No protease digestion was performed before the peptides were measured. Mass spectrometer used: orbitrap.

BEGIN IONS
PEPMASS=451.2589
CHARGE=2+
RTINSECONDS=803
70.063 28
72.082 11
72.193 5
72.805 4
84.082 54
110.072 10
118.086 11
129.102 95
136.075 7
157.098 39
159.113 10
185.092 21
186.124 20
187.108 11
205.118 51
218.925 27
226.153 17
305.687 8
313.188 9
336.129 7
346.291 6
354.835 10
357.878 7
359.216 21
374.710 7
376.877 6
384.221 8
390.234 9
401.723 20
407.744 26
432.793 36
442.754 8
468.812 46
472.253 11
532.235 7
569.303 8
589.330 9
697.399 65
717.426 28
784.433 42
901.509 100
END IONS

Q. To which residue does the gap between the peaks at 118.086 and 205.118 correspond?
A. Subtraction gives 87.032, which matches the residue mass of serine (S) (87.032).

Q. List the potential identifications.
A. SPKAQGKSV, probability 99%

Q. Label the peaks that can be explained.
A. y1 118.086; y2 205.118; y4 390.234; y6 589.330; y7 717.426; y7++ 359.216; y8++ 407.744; b2 185.092; b3 313.188; b4 384.221; b6 569.303; b7 697.399; b8 784.433; y2-H2O 187.108; a2 157.098; prec 901.509; int. GK 186.124; int. PK 226.153; Imm-V 72.082; Imm-K-NH3 84.082

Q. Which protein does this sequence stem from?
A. Protein naked cuticle homolog 1 (NKD1, Q969G9), residues 348 to 356.

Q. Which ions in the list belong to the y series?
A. y1, y2, y4, y6, y7 and y8.

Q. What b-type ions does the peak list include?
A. b2, b3, b4, b6, b7 and b8.